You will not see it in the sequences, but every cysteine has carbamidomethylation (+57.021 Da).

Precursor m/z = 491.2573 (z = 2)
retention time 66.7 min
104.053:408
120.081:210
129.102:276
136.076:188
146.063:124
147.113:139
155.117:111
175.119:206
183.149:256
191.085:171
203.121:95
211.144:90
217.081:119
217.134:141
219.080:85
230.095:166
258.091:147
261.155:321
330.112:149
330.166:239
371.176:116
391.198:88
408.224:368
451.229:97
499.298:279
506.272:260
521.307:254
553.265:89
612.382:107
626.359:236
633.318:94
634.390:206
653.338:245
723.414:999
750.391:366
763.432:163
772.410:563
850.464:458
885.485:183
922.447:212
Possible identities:
* MSELLFNK	near certain, 99%
PTMs: none | Chemical formula: C44H72N10O13S | Theoretical neutral mass: 980.5001 Da | Bond coverage: 7 of 7 | Protein match: Uncharacterized protein (g.45489, A0A1B6G1T1) | Location: 38-45 | Stretches of unproven order: none
Matched peaks:
104.053:408 "M immonium"
120.081:210 "F immonium"
129.102:276 "y1-18"
136.076:188 "?"
146.063:124 "?"
147.113:139 "y1"
155.117:111 "?"
175.119:206 "?"
183.149:256 "?"
191.085:171 "a2"
203.121:95 "?"
211.144:90 "?"
217.081:119 "?"
217.134:141 "?"
219.080:85 "b2"
230.095:166 "?"
258.091:147 "?"
261.155:321 "y2"
330.112:149 "b3-18"
330.166:239 "int. SEL"
371.176:116 "?"
391.198:88 "y3-17"
408.224:368 "y3"
451.229:97 "?"
499.298:279 "?"
506.272:260 "?"
521.307:254 "y4"
553.265:89 "?"
612.382:107 "?"
626.359:236 "?"
633.318:94 "?"
634.390:206 "y5"
653.338:245 "?"
723.414:999 "?"
750.391:366 "?"
763.432:163 "y6"
772.410:563 "?"
850.464:458 "y7"
885.485:183 "?"
922.447:212 "?"

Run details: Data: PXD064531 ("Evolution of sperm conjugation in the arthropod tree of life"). Recorded for this sample: organism: Cuerna striata; material: spermatostyles (pooled from several males); extract: SDS-PAGE gel slice, in-gel tryptic digest; fraction: gel slice 2. Cleaved with trypsin. Tandem mass spectra were obtained on Orbitrap Fusion Lumos.